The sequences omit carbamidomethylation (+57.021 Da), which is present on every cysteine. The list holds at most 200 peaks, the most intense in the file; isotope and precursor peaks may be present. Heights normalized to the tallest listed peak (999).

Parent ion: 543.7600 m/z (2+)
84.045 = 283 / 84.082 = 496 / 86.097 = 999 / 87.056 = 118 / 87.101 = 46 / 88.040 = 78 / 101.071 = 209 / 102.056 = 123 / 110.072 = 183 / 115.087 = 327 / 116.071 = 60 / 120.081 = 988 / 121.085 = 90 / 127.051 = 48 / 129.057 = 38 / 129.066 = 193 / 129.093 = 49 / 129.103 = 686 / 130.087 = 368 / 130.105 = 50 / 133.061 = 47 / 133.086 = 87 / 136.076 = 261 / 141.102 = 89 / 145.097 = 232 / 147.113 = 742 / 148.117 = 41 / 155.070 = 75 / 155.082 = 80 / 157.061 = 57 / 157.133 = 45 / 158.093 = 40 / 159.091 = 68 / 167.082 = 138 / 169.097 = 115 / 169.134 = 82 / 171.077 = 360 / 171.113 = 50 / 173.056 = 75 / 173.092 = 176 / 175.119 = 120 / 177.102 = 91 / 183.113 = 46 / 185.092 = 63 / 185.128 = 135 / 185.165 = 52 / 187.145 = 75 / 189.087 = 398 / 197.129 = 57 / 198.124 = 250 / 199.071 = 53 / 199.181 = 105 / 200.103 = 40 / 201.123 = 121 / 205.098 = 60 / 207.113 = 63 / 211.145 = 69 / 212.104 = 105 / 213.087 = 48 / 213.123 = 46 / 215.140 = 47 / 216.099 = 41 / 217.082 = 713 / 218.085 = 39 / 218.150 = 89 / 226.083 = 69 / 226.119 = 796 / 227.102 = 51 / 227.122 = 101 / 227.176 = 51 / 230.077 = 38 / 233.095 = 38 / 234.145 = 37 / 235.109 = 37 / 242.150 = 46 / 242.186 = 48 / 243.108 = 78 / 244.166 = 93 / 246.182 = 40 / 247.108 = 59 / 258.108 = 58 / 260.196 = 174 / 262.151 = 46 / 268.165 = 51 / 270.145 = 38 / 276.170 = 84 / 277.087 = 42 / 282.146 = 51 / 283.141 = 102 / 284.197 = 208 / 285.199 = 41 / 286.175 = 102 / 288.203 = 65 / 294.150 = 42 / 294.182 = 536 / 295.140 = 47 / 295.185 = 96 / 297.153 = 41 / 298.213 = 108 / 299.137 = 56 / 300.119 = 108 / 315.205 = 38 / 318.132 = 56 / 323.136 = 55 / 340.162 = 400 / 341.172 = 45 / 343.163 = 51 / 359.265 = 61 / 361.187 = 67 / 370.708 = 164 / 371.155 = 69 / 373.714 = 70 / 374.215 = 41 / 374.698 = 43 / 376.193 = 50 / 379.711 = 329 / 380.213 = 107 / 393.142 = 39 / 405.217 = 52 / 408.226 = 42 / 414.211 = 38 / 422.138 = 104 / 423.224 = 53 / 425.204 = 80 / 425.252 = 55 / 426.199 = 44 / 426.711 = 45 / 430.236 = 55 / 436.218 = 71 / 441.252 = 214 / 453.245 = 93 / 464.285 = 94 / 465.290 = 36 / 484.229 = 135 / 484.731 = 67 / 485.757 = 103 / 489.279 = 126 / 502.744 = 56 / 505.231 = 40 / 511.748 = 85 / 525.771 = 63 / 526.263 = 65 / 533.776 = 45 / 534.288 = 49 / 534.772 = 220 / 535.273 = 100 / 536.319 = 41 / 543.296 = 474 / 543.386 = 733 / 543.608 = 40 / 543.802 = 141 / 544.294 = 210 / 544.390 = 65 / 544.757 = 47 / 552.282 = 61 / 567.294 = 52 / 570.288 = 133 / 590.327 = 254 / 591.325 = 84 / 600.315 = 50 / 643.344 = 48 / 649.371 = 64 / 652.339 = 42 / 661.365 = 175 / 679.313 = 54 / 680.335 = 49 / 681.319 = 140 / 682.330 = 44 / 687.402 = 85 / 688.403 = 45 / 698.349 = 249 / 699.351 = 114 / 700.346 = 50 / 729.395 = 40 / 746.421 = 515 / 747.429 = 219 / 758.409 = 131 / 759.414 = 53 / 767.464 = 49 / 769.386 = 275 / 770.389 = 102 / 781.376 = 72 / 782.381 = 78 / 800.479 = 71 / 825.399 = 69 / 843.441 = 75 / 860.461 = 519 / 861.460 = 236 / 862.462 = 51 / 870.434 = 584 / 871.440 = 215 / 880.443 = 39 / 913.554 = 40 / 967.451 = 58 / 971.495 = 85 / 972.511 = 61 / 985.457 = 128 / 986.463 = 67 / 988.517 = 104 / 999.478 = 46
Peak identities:
- 147.113: y1
- 294.182: y2
- 441.252: y3
- 570.288: y4
- 698.349: y5
- 769.386: y6
- 870.434: y7
- 985.457: y8
- 217.082: b2
- 318.132: b3
- 129.103: y1-H2O
- 130.087: y1-NH3
- 276.170: y2-H2O
- 552.282: y4-H2O
- 680.335: y5-H2O
- 681.319: y5-NH3
- 376.193: y6-H2O++
- 426.711: y7-H2O++
- 967.451: y8-H2O
- 484.229: y8-H2O++
- 199.071: b2-H2O
- 300.119: b3-H2O
- 371.155: b4-H2O
- 189.087: a2
- 84.045: imm(E-H2O)
- 84.082: imm(K-NH3)
- 88.040: imm(D)
- 101.071: imm(Q)
- 102.056: imm(E)
- 120.081: imm(F)
- 121.085: imm(F) isotope
- 130.105: y1-H2O isotope
- 148.117: y1 isotope
- 218.085: b2 isotope
- 295.185: y2 isotope
- 484.731: y8-H2O++ isotope
- 699.351: y5 isotope
- 770.389: y6 isotope
- 871.440: y7 isotope
- 986.463: y8 isotope
Sequences that fit:
1) TDTAQEFFK (confidence 99%)
Monoisotopic mass: 1085.5029 Da | Matched intensity: 34% | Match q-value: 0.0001 | Observed mass: 1085.505 Da | Stretches of unproven order: none

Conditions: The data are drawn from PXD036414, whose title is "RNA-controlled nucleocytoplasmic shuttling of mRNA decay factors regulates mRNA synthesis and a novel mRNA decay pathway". The biological material was derived from Saccharomyces cerevisiae. The sample: treatment: anti-FLAG pull-down (bait Xrn1-FLAG); extract: SDS-PAGE in-gel tryptic digest. The protease used was trypsin. The instrument was Q Exactive, and the fragmentation method was HCD.